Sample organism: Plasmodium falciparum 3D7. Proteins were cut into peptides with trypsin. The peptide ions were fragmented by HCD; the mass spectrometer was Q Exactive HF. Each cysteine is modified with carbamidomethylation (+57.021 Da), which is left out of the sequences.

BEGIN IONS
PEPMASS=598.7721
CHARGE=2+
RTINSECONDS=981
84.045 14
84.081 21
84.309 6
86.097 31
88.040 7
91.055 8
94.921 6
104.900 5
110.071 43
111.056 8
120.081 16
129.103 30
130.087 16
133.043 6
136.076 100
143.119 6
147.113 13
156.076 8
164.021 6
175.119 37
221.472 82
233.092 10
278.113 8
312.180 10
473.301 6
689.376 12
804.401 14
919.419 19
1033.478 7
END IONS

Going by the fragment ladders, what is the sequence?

Precursor at m/z 598.7721 and 2+, hence neutral mass 1195.530 Da.

y series | from C-terminus | start H2O + H+ (19.018):
y1 175.119: +156.101 = R
y2 312.180: +137.061 = H
y? 689.376: +377.196 = an unassigned stretch
y? 804.401: +115.025 = D
y? 919.419: +115.018 = D
y? 1033.478: +114.059 = N
Interval from the last y ion to the full peptide (MH+): 163.06 = Y

Putting the steps together: YNDD{377.196}HR. This is not a full sequence.

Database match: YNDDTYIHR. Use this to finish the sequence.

377.196: TYI, 377.195 by calculation
Calculated mass 1195.526 Da; observed 1195.530 Da.

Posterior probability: 99%
Matched peaks:
ion	m/z
Y immonium	136.08
H immonium	110.07
y1	175.12
L/I immonium	86.10
y7	919.42
y6	804.40
y5	689.38
y2	312.18
b2	278.11
D immonium	88.04
y8	1033.48